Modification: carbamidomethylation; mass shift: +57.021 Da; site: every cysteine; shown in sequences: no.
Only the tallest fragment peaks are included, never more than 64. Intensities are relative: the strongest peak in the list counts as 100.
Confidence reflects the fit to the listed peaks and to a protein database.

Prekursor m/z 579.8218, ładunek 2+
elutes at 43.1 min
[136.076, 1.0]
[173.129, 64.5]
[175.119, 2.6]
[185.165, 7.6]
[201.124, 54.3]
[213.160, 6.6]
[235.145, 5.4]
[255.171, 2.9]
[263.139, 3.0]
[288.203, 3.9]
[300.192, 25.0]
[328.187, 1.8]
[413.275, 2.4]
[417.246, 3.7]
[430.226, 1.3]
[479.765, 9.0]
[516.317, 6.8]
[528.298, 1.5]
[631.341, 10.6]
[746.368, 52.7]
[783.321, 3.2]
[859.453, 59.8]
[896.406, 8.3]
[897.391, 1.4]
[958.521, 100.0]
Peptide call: TVVLDDVELR (99%)
Theoretical neutral mass: 1157.6292 Da
Precursor mass error: -0.1 ppm
Backbone bonds with an ion: 8 of 9
Protein match: DNA replication licensing factor MCM3 (MCM3, P25205)
Protein's organism: Homo sapiens
Measured neutral mass: 1157.629 Da
Fragment annotation:
[136.076, 1.0] ?
[173.129, 64.5] a_2
[175.119, 2.6] y_1
[185.165, 7.6] internal-VL-CO
[201.124, 54.3] b_2
[213.160, 6.6] internal-VL
[235.145, 5.4] ?
[255.171, 2.9] ?
[263.139, 3.0] ?
[288.203, 3.9] y_2
[300.192, 25.0] b_3
[328.187, 1.8] internal-VLD
[413.275, 2.4] b_4
[417.246, 3.7] y_3
[430.226, 1.3] y_7++
[479.765, 9.0] y_8++
[516.317, 6.8] y_4
[528.298, 1.5] b_5
[631.341, 10.6] y_5
[746.368, 52.7] y_6
[783.321, 3.2] ?
[859.453, 59.8] y_7
[896.406, 8.3] ?
[897.391, 1.4] ?
[958.521, 100.0] y_8

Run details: Taxon: Homo sapiens. Spectra were acquired by HCD fragmentation.